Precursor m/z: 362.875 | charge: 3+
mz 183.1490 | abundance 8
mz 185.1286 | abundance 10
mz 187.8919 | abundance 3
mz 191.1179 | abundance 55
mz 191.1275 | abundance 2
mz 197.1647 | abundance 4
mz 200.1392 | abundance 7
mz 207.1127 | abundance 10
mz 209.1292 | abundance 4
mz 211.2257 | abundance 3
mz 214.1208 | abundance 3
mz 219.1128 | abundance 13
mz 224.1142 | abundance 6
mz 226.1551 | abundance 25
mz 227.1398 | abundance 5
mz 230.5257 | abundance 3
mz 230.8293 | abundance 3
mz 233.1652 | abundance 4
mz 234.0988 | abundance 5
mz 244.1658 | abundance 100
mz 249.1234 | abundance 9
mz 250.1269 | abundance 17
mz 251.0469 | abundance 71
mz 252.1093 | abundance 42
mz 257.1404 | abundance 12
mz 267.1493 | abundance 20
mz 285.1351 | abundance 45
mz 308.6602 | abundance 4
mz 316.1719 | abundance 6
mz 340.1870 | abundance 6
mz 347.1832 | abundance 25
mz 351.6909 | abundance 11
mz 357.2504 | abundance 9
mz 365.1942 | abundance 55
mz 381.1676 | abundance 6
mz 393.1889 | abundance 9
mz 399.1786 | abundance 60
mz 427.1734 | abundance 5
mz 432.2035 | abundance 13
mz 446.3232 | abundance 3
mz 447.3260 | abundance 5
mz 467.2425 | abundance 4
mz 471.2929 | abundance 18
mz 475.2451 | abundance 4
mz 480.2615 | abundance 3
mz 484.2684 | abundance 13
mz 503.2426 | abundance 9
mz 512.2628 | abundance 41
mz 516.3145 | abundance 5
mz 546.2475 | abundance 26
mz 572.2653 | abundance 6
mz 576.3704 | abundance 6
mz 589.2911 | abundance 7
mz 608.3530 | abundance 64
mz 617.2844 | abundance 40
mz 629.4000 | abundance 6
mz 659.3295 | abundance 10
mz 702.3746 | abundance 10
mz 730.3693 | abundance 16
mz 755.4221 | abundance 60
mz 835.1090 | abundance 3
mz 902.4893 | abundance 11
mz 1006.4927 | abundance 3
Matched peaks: y2 (244.1658) | y3 (357.2504) | y4 (471.2929) | y5 (608.3530) | y6 (755.4221) | y7 (902.4893) | b2 (185.1286) | b6 (730.3693) | y2-18 (226.1551) | y2-17 (227.1398) | a6 (702.3746) | int HNI (365.1942) | int FHN (399.1786) | int FFH (432.2035) | int AFFH (503.2426) | int FHNI (512.2628) | int FFHN (546.2475)
Suggested sequence: LAFFHNIPK (prob. 99%)
Modifications: none; Formula: C54H79N13O11; Calculated mass: 1085.6022 Da; Neutral mass: 1085.603 Da; Stretches of unproven order: L1-A2, P8-K9

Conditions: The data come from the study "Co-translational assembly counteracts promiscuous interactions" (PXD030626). Organism(s): Saccharomyces cerevisiae. Sample conditions: material: affinity pull-down eluate. The sample was digested using trypsin. Instrument: Orbitrap Fusion Lumos. Where isotope peaks gave a fragment's charge, it was converted to its singly charged m/z.